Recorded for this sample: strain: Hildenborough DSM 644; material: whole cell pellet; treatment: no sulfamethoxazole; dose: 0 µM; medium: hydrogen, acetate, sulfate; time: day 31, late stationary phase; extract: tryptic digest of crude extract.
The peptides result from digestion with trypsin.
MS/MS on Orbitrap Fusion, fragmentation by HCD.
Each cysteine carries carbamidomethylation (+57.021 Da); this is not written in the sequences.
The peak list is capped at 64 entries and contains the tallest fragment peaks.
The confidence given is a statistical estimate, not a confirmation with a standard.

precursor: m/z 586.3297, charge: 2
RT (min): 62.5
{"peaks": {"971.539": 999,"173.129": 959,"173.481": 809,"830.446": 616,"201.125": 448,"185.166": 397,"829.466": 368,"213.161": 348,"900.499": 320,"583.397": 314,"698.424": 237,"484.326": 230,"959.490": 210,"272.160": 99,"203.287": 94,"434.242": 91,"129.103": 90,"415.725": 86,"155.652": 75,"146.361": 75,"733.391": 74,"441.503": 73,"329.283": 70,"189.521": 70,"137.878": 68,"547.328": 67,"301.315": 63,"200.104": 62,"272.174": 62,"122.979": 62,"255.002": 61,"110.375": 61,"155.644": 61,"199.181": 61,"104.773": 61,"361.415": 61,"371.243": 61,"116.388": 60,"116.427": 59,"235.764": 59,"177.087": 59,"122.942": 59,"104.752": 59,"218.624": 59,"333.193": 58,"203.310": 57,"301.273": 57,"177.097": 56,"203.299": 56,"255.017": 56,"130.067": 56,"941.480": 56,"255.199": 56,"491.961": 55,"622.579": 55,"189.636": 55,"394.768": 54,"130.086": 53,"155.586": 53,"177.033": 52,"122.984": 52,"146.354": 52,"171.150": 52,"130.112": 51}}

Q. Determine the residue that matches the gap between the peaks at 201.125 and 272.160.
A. Gap of 71.035 observed, consistent with residue mass 71.037 for alanine (A).

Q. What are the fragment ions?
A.
y2 +PR 272.174
y3 +V 371.243
y4 +L 484.326
y5 +V 583.397
y6 +D 698.424
y7 +M 829.466
y9 +AA 971.539
b2 +TV 201.125
b3 +A 272.160
b9 900.499
a2 173.129

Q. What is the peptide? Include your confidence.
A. TVAAMDVLVPR - 0.99
Probable co-eluting peptide: VLEPADLTWK (2+, m/z 586.32): b2 213.161, y2 333.193, y3 434.242, y4 547.328, y6 733.391, y7 830.446, y8 959.490